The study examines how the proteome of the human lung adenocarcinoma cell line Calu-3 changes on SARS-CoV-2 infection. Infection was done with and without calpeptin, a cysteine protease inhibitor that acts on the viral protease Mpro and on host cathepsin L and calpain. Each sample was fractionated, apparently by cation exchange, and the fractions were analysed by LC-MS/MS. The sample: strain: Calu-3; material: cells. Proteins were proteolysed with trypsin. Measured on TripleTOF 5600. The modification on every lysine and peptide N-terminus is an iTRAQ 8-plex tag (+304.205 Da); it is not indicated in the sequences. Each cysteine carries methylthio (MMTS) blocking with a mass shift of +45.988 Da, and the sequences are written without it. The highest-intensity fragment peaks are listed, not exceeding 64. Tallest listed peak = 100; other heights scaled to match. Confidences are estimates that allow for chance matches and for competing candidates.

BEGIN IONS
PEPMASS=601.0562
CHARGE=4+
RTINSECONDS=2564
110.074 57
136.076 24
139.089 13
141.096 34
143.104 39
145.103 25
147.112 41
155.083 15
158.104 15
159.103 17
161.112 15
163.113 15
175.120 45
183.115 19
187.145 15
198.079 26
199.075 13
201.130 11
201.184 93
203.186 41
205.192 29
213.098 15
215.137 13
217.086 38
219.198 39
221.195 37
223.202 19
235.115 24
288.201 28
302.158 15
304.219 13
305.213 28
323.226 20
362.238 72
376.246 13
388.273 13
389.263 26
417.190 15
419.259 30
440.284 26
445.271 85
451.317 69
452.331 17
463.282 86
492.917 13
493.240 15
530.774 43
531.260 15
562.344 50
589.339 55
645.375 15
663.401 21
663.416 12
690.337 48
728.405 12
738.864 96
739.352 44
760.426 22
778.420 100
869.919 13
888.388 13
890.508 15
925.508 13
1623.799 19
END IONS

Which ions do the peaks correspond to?
778.420  b5
738.864  y13²⁺
463.282  b2
445.271  b2-H2O
362.238  b1
589.339  y5
562.344  b3
690.337  y12²⁺
175.120  y1
530.774  y9²⁺
217.086  int TD
288.201  y2
305.213  intact tag
760.426  b5-H2O
663.401  b4
1623.799  y14
645.375  b4-H2O
155.083  int PG
199.075  int TD-H2O
492.917  y13³⁺
869.919  y15²⁺
925.508  b6

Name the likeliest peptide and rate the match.
1. GTVTDFPGFDERADAETLR 0.99

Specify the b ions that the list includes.
b1, b2, b3, b4, b5 and b6.